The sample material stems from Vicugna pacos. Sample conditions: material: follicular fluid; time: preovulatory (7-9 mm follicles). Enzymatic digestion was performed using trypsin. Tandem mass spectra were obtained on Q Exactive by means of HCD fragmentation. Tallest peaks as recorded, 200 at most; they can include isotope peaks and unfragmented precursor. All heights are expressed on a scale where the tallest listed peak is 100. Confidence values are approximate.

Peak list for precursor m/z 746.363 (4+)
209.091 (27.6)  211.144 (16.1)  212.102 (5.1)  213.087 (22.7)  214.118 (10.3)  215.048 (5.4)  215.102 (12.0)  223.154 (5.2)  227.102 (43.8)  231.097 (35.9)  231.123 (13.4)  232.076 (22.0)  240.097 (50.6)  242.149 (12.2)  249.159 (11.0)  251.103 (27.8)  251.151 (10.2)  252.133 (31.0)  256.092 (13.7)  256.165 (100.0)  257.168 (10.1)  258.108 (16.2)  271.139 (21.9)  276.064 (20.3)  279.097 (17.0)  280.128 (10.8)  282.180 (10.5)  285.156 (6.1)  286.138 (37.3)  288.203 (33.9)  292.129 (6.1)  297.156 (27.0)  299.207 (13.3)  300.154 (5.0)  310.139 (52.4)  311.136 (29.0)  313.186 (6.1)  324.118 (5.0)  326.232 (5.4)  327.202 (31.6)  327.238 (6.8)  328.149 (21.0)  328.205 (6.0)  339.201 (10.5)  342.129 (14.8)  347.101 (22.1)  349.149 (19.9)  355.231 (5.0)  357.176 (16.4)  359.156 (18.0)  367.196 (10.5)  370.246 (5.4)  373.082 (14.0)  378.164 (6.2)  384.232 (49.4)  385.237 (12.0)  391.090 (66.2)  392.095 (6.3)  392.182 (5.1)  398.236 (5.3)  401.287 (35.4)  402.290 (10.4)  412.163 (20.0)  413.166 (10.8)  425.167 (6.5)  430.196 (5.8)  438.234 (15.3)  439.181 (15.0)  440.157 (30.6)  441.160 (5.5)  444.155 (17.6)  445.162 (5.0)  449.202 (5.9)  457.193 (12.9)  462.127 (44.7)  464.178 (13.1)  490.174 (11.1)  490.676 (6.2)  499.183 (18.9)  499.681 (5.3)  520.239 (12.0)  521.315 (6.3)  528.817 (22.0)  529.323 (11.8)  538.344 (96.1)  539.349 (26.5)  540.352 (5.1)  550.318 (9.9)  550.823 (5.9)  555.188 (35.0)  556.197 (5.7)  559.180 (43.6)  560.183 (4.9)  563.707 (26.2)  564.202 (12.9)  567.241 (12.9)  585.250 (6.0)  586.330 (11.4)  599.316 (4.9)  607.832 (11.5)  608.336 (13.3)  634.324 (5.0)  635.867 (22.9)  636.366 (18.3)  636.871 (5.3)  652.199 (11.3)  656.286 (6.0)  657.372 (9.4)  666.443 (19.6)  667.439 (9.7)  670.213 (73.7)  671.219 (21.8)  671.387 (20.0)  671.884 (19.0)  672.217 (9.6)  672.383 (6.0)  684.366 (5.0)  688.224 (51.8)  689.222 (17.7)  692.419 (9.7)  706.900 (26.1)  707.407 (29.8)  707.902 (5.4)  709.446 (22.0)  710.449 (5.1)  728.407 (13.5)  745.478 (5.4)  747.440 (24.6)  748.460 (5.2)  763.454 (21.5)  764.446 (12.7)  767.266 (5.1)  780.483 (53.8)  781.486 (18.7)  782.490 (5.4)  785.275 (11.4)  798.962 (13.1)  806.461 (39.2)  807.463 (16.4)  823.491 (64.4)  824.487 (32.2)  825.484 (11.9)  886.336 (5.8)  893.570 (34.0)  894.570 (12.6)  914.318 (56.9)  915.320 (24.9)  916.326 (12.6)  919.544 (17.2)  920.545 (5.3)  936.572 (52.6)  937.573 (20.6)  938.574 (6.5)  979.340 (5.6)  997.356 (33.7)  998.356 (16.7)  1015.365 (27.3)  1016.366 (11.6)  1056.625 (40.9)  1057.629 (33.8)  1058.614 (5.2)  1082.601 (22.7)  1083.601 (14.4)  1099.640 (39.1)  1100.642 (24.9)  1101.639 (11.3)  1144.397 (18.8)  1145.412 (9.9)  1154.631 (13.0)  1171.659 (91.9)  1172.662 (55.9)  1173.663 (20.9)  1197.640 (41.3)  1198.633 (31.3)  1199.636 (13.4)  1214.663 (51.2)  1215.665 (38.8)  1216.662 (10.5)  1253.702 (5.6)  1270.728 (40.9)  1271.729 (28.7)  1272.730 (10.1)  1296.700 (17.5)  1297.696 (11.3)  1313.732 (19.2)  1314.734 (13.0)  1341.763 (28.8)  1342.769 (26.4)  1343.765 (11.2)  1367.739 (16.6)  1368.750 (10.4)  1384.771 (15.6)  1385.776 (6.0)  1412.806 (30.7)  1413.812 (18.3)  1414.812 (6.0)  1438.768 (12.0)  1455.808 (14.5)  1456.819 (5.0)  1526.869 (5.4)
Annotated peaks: none made
Possible sequences: not identified
Neutral mass: 2981.423 Da